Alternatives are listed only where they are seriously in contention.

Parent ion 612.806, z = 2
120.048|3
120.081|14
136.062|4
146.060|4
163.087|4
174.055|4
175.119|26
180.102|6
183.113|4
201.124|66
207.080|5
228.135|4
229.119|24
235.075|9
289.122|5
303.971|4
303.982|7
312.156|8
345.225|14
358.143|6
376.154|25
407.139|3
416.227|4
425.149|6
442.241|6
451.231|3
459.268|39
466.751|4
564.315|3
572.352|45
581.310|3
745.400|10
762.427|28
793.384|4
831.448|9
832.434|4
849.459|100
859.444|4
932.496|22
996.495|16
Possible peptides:
1. DLM(+15.99)SW(+3.99)INGIR: highly likely
Modified residues: oxidation on M3 and oxidation to kynurenine on W5
Monoisotopic mass: 1223.5969 Da
Share of listed intensity explained: 85%
Bond coverage: 7 of 9
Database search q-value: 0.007
Precursor neutral mass: 1223.597 Da
Order not fixed by the main ion series: D1-L2, G8-I9
Matched peaks:
- 175.119: y1
- 201.124: a2
- 207.080: M(+15.99)S-CO internal
- 228.135: IN internal
- 229.119: b2
- 235.075: M(+15.99)S internal
- 312.156: b3-CH4SO
- 345.225: y3
- 358.143: b3-H2O
- 376.154: b3
- 407.139: M(+15.99)SW(+3.99)-H2O internal
- 416.227: y7-H2O^2+
- 425.149: M(+15.99)SW(+3.99) internal
- 442.241: y4-NH3
- 459.268: y4
- 572.352: y5
- 745.400: y6-NH3
- 762.427: y6
- 831.448: y7-H2O
- 832.434: y7-NH3
- 849.459: y7
- 932.496: y8-CH4SO
- 996.495: y8

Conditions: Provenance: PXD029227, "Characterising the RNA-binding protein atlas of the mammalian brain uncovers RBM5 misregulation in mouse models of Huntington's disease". The sample originates from Mus musculus. Conditions of this sample: material: brain hemisphere dissociated cells; genotype: wild type (R6/2 littermate); treatment: UV cross-linked (254 nm); extract: oligo(dT) pull-down of RNA-bound peptides; method: Q Exactive HF, C18 nanoLC, DDA. The proteins underwent trypsin digestion. Ion dissociation was performed by HCD.